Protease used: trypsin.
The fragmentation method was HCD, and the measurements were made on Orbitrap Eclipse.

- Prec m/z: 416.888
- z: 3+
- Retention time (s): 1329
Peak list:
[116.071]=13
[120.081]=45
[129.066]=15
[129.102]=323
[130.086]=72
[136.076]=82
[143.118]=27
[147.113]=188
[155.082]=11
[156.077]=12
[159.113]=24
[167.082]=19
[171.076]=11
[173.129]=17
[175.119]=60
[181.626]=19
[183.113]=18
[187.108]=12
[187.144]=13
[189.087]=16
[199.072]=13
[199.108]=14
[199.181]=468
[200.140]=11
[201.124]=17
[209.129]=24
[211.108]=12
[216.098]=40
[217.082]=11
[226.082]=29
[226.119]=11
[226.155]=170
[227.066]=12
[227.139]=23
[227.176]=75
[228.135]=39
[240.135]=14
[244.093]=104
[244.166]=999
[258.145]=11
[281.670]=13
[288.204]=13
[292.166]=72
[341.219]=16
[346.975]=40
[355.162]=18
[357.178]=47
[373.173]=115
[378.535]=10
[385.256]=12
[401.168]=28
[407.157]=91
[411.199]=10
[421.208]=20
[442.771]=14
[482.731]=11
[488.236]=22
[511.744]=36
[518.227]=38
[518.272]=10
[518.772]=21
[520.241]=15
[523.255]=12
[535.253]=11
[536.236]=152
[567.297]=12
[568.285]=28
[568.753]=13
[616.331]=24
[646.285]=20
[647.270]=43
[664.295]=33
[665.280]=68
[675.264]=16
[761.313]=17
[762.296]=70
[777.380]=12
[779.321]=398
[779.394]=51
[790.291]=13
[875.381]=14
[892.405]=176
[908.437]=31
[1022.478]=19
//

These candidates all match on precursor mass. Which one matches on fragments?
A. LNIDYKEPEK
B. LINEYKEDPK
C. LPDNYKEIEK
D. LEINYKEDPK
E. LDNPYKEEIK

Candidate B, LINEYKEDPK.

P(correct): 99%
Ions assigned: 129.102 is y1-H2O, 130.086 is y1-NH3, 136.076 is immonium Y, 147.113 is y1, 199.181 is a2, 200.140 is IN-CO internal, 216.098 is NE-CO internal, 226.082 is NE-H2O internal, 226.155 is y2-H2O, 227.139 is y2-NH3, 227.176 is b2, 228.135 is IN internal, 240.135 is KE-H2O internal, 244.093 is NE internal, 244.166 is y2, 258.145 is KE internal, 292.166 is YK internal, 341.219 is b3, 355.162 is KED-H2O internal, 357.178 is INE internal, 373.173 is KED internal, 407.157 is NEY internal, 421.208 is EYK internal, 488.236 is y4, 511.744 is y8++, 520.241 is INEY internal, 535.253 is NEYK internal, 536.236 is YKED internal, 568.285 is y9++, 616.331 is y5, 779.394 is y6, 908.437 is y7, 1022.478 is y8